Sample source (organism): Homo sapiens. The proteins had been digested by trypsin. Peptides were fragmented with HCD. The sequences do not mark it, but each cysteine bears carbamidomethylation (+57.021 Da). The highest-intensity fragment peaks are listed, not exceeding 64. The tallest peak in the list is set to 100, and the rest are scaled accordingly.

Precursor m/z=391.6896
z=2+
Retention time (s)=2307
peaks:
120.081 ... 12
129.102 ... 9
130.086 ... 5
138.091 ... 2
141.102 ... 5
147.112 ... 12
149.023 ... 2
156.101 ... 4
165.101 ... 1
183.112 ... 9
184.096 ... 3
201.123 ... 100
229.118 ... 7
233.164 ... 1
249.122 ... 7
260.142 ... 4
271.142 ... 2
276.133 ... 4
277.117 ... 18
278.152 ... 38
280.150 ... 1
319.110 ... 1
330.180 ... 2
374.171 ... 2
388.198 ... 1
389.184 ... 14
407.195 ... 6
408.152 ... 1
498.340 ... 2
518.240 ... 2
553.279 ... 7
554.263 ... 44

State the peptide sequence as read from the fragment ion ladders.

Precursor neutral mass is 781.365 Da (m/z 391.6896, charge state 2+).

y-ion ladder, read starting at the C-terminus, from H2O plus a proton (19.018):
y1 147.112: +128.094 = K
y2 278.152: +131.040 = M
y3 407.195: +129.043 = perhaps E
y4 554.263: +147.068 = F
Difference between MH+ and the last y ion: 228.11 = a gap that fits D + L/I, or E + V, or M + P (order open)

From these steps alone: [gap 228.11]F[gap 129.043]MK.

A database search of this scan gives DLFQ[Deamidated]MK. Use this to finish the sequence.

228.11: DL, 228.111 by calculation
129.043: Q[Deamidated], 129.043 by calculation
Its calculated mass is 781.368 Da, and the precursor gives 781.365.

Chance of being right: 98%
Ion assignments: a(2) 201.12, y(4) 554.26, y(2) 278.15, int. FQ[Deamidated] 277.12, y(3)-H2O 389.18, y(1) 147.11, imm(F) 120.08, y(1)-H2O 129.10, b(2) 229.12, int. FQ[Deamidated]-CO 249.12, y(3) 407.20, y(1)-NH3 130.09, y(2)-H2O 260.14